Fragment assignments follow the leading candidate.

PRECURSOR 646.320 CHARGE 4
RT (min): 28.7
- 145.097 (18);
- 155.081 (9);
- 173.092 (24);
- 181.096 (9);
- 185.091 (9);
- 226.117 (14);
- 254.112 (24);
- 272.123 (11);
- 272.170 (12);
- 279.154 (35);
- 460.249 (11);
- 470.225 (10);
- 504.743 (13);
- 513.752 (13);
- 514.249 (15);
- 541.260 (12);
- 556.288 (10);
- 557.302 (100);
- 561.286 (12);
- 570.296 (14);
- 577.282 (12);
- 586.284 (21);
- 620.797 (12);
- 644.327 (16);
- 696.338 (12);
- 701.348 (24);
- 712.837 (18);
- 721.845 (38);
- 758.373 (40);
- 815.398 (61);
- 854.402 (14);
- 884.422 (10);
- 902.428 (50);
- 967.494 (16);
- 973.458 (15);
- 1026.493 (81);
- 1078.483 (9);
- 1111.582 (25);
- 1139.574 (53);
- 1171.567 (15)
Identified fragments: 272.17 y2 | 460.25 y4 | 557.30 y5 | 279.15 y5 2+ | 644.33 y6 | 701.35 y7 | 758.37 y8 | 815.40 y9 | 902.43 y10 | 973.46 y11 | 1171.57 y13 | 586.28 y13 2+ | 721.85 y16 2+ | 173.09 b2 | 1026.49 b11 | 513.75 b11 2+ | 1139.57 b12 | 570.30 b12 2+ | 884.42 y10-H2O | 577.28 y13-H2O 2+ | 620.80 y14-H2O 2+ | 712.84 y16-H2O 2+ | 155.08 b2-H2O | 226.12 b3-H2O | 504.74 b11-H2O 2+ | 561.29 b12-H2O 2+ | 145.10 a2 | 1111.58 a12 | 185.09 int(SP) | 254.11 int(PSS-H2O) | 272.12 int(PSS) | 470.23 int(PSSPT) | 541.26 int(PSSPTA) | 514.25 b11 2+ 13C
Sequence: ATASPRPSSGNIPSSPTASGGGSPTSPR selected as M+1 (0.90)
Modified residues: none
Formula: C105H173N35O41
Explained intensity: 92%
Backbone bonds with an ion: 13 of 27
From protein: Bridging integrator 2 (BIN2, Q9UBW5)
Stretches of unproven order: A1-T2, A3-N11, P13-S15, P16-T17, T25-S26, P27-R28

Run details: The biological material was derived from Homo sapiens. The protease used was trypsin. Method used for fragmentation: HCD.